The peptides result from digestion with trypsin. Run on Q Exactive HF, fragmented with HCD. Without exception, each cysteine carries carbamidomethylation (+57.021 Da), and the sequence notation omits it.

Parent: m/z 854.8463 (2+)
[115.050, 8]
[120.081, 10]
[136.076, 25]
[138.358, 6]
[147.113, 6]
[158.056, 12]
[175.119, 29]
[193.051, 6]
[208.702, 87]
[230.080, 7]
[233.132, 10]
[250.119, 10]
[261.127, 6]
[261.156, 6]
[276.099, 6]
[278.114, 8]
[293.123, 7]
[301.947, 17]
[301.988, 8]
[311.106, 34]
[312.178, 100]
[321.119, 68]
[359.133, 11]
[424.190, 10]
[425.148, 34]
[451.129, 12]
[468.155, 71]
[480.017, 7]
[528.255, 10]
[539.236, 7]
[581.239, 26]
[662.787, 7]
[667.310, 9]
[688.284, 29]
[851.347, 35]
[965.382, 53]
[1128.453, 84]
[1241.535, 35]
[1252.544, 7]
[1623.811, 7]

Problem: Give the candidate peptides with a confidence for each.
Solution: [Carbamyl]-NYM[Oxidation]IYNYCTDHR, 90%

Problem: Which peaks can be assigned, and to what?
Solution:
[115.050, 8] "?"
[120.081, 10] "?"
[136.076, 25] "immonium Y"
[138.358, 6] "?"
[147.113, 6] "?"
[158.056, 12] "b1"
[175.119, 29] "y1"
[193.051, 6] "?"
[208.702, 87] "?"
[230.080, 7] "?"
[233.132, 10] "internal M[Oxidation]I-CO"
[250.119, 10] "internal YN-CO"
[261.127, 6] "internal M[Oxidation]I"
[261.156, 6] "?"
[276.099, 6] "?"
[278.114, 8] "internal YN"
[293.123, 7] "a2"
[301.947, 17] "?"
[301.988, 8] "?"
[311.106, 34] "internal YM[Oxidation]"
[312.178, 100] "y2"
[321.119, 68] "b2"
[359.133, 11] "?"
[424.190, 10] "internal YM[Oxidation]I"
[425.148, 34] "internal YCT"
[451.129, 12] "b3-NH3"
[468.155, 71] "b3"
[480.017, 7] "?"
[528.255, 10] "y4"
[539.236, 7] "?"
[581.239, 26] "b4"
[662.787, 7] "?"
[667.310, 9] "?"
[688.284, 29] "y5"
[851.347, 35] "y6"
[965.382, 53] "y7"
[1128.453, 84] "y8"
[1241.535, 35] "y9"
[1252.544, 7] "?"
[1623.811, 7] "?"

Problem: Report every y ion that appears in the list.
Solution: y1, y2, y4, y5, y6, y7, y8 and y9.

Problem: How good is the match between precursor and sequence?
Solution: The error is +0.6 ppm relative to the theoretical m/z of 854.8458.

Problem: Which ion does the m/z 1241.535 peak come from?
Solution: The signal at m/z 1241.535 is annotated y9: the last 9 residues (IYNYCTDHR), charge 1+.

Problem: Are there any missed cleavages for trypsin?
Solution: It has none.